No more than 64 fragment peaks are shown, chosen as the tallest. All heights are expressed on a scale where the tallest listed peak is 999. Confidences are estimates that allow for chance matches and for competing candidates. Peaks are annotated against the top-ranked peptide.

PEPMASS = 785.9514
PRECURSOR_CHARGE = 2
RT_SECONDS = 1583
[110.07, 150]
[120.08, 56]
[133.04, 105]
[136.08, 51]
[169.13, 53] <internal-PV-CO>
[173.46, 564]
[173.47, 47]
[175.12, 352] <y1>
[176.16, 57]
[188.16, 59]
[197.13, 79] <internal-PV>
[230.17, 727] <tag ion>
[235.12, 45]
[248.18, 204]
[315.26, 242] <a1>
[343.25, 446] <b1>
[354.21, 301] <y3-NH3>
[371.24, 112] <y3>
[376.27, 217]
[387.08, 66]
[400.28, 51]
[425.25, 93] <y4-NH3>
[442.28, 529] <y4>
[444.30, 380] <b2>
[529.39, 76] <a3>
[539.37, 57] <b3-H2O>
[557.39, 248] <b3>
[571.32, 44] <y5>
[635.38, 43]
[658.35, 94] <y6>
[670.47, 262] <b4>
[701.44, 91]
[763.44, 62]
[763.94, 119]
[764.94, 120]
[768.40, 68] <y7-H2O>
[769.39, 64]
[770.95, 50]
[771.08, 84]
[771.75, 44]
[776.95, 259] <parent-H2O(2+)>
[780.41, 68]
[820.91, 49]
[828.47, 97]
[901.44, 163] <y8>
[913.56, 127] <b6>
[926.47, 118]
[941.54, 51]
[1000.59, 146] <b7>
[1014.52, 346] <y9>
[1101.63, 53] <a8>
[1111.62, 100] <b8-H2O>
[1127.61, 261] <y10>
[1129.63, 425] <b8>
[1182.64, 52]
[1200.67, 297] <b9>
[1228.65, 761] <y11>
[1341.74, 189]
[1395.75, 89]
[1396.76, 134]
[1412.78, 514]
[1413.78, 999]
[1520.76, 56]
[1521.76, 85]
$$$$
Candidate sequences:
* [TMT6plex]-LTILDQSEAPVR, 99%
PTMs: a TMT 6/10/11-plex tag on the N-terminus
Chemical formula: C66[13C]4H120N17[15N]O22
Share of listed intensity explained: 59%
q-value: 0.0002
Measured neutral mass: 1569.888 Da

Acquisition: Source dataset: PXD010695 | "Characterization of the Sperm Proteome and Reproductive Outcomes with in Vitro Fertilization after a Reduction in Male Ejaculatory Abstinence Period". Sampled organism(s): Homo sapiens. Conditions of this sample: material: sperm from semen; clinical group: normal. Digestion of the proteins employed trypsin. Spectra from Orbitrap Fusion, fragmentation method HCD.